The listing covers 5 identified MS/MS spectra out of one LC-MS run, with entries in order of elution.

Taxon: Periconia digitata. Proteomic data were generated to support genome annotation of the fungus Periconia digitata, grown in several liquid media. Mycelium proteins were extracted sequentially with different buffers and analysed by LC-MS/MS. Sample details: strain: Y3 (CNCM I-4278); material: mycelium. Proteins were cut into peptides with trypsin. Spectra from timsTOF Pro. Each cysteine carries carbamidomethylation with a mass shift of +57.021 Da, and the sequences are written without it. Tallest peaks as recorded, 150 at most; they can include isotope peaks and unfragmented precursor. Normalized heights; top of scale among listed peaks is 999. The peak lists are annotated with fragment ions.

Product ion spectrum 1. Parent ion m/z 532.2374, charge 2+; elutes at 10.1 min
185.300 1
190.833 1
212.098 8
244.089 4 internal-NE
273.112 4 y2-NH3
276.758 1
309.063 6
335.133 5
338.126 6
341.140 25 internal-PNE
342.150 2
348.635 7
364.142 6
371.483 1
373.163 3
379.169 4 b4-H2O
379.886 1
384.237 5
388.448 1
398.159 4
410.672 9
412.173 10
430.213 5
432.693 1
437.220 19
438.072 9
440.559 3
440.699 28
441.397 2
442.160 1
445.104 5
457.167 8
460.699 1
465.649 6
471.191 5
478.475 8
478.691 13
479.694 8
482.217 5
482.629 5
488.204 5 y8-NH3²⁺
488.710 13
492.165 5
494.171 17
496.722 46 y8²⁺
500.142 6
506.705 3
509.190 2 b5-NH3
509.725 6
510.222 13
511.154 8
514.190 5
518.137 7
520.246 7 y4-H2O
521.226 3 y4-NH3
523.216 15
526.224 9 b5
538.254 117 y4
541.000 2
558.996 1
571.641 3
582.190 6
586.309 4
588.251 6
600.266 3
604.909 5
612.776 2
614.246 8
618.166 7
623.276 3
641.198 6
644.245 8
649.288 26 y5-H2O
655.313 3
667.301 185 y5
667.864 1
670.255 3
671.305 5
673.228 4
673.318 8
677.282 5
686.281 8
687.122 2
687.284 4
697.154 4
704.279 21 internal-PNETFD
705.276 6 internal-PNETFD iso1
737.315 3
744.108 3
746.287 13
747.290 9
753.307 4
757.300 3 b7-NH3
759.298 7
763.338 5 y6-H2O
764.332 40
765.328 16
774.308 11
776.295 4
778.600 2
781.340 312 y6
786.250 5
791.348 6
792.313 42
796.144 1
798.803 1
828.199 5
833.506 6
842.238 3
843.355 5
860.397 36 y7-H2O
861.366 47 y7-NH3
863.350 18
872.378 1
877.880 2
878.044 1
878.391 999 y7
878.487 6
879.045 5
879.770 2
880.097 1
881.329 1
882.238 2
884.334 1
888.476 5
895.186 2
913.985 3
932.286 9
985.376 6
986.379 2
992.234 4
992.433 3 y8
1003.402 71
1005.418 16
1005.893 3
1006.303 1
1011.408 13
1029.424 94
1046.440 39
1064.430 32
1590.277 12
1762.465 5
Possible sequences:
- ANPNETFDR (high)
Calculated mass: 1062.4730 Da; Mass error: -12.0 ppm; From protein: SH3 domain-containing protein (PDIGIT_LOCUS4798, A0A9W4U964); Protein's organism: Periconia digitata; Neutral mass: 1062.460 Da

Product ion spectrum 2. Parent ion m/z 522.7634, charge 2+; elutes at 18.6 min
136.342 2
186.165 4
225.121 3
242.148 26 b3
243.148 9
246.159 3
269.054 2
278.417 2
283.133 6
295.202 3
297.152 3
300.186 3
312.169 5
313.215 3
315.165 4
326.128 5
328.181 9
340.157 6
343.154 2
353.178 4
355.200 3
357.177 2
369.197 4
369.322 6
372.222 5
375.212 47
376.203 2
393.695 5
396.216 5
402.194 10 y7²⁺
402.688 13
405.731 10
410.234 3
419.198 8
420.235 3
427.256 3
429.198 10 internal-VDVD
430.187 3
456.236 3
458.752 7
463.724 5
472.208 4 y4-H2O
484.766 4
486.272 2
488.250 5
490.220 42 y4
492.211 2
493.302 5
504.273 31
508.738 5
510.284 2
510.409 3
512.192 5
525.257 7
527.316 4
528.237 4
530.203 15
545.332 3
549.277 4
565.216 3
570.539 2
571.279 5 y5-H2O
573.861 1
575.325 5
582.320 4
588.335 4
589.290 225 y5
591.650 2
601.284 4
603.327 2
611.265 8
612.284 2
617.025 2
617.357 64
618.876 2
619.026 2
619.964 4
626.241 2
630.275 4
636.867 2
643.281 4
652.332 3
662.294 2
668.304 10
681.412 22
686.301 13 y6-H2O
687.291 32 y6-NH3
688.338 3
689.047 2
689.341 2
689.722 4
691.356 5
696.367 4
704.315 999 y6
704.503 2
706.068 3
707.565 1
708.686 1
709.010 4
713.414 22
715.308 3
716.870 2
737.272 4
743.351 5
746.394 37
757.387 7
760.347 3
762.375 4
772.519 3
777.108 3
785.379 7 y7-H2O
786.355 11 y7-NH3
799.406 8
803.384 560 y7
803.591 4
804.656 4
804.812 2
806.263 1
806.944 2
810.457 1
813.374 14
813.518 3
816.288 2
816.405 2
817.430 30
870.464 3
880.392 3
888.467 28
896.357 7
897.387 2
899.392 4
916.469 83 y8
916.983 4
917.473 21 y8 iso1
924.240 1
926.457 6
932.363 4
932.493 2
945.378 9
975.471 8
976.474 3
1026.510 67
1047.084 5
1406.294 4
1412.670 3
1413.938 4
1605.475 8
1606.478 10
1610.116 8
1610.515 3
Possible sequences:
- GALVDVDEAR (high)
Calculated mass: 1043.5247 Da; Mass error: -11.9 ppm; From protein: Eukaryotic translation initiation factor 3 subunit A (TIF32, A0A9W4UKF9); Protein's organism: Periconia digitata; Neutral mass: 1043.512 Da

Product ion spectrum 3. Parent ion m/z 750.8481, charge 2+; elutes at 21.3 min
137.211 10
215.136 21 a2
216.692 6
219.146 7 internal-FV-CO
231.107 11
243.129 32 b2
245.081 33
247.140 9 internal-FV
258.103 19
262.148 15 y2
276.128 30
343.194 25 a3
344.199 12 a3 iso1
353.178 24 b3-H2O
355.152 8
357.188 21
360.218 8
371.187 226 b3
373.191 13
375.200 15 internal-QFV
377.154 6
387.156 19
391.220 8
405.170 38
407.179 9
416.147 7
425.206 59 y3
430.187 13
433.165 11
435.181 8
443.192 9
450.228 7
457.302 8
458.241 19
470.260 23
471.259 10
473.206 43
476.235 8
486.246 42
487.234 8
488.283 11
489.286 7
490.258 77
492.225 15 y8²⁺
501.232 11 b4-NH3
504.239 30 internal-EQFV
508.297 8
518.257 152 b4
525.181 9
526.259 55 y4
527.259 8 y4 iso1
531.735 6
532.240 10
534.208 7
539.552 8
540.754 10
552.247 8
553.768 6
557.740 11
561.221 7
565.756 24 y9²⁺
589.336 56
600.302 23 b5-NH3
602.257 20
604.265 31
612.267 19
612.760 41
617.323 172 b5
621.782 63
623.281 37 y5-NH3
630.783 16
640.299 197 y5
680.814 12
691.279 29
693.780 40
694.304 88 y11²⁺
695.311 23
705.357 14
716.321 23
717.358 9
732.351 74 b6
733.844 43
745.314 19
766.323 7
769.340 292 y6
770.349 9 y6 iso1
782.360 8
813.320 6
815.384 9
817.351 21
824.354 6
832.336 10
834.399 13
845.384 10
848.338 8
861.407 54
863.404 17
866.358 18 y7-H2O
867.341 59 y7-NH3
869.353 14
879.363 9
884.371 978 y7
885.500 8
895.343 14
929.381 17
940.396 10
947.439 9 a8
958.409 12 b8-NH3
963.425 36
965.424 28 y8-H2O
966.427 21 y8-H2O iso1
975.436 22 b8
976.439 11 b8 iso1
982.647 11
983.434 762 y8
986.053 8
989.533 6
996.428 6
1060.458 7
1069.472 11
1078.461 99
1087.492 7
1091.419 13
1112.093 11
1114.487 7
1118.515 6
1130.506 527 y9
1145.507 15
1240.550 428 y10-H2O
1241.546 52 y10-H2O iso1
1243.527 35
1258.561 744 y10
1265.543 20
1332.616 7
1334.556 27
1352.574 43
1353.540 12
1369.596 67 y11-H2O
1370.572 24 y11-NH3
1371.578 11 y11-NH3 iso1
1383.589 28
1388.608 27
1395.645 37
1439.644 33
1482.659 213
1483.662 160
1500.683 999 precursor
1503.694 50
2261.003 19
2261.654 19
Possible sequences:
- IEQFVDENTYSR (high)
Calculated mass: 1499.6892 Da; Mass error: -5.1 ppm; From protein: 26S proteasome regulatory subunit RPN1 (PDIGIT_LOCUS15498, A0A9W4USK7); Protein's organism: Periconia digitata; Neutral mass: 1499.682 Da

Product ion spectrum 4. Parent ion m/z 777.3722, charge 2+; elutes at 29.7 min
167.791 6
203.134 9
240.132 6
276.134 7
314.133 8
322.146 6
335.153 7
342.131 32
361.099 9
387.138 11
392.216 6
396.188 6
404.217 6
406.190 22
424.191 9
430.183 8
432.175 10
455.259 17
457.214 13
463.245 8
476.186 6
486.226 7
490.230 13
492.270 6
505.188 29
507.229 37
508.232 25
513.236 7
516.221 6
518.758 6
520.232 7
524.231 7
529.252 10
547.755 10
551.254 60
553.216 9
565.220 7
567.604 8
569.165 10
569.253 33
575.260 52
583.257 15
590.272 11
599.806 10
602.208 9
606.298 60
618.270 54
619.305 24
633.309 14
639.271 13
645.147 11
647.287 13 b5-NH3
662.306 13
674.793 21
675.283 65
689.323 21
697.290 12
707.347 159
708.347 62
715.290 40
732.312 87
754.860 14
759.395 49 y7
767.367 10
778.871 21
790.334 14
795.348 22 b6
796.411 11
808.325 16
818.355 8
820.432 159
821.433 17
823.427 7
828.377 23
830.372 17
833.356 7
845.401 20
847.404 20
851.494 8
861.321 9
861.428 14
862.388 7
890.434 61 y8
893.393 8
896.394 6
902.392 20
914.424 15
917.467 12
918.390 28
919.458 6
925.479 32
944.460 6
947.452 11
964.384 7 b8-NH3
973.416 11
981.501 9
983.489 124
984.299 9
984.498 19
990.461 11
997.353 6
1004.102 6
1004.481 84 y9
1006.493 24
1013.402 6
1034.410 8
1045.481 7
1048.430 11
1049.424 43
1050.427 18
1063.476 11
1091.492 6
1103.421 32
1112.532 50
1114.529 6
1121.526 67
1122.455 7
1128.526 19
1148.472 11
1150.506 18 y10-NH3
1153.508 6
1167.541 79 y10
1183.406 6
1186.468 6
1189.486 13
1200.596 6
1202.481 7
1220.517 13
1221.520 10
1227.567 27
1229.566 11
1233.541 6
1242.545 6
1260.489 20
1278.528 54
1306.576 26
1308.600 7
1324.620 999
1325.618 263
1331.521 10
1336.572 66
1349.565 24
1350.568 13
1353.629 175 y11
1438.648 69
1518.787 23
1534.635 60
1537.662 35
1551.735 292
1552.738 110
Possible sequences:
- SIWYNMGENVNVK (fairly high)
Calculated mass: 1552.7344 Da; Mass error: -2.9 ppm; From protein: RRM domain-containing protein (PDIGIT_LOCUS12412, A0A9W4XSQ4); Protein's organism: Periconia digitata; Neutral mass: 1552.730 Da

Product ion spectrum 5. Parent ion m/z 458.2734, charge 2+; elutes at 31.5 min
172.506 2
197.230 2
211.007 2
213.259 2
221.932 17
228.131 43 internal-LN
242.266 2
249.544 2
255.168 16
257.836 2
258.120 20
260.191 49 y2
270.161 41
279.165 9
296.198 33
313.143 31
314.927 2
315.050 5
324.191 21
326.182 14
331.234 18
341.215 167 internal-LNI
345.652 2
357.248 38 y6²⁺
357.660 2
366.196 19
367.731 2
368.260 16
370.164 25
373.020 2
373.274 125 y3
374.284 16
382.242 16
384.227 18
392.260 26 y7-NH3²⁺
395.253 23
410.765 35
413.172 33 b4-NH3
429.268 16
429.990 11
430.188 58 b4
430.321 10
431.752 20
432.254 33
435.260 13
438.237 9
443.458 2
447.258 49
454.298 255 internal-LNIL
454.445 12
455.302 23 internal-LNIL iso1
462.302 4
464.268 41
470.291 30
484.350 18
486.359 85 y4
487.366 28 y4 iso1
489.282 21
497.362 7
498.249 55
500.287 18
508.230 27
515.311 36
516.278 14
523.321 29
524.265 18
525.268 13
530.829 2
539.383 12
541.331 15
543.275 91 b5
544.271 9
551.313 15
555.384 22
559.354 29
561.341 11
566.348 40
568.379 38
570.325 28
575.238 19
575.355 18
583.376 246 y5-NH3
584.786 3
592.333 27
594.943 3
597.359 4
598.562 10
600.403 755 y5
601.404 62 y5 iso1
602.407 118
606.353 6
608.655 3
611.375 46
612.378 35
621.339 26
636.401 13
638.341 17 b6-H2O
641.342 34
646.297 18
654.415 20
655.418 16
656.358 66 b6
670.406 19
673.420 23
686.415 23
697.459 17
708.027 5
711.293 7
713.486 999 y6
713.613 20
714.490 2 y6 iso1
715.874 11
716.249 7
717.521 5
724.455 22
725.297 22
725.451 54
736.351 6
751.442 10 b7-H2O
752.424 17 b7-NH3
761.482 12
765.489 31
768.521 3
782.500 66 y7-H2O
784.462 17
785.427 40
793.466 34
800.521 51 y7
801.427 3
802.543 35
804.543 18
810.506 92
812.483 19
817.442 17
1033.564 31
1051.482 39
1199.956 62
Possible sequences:
- DSLNILLK (high)
Calculated mass: 914.5437 Da; Mass error: -12.5 ppm; From protein: Coatomer subunit zeta (PDIGIT_LOCUS8230, A0A9W4UEV8); Protein's organism: Periconia digitata; Neutral mass: 914.532 Da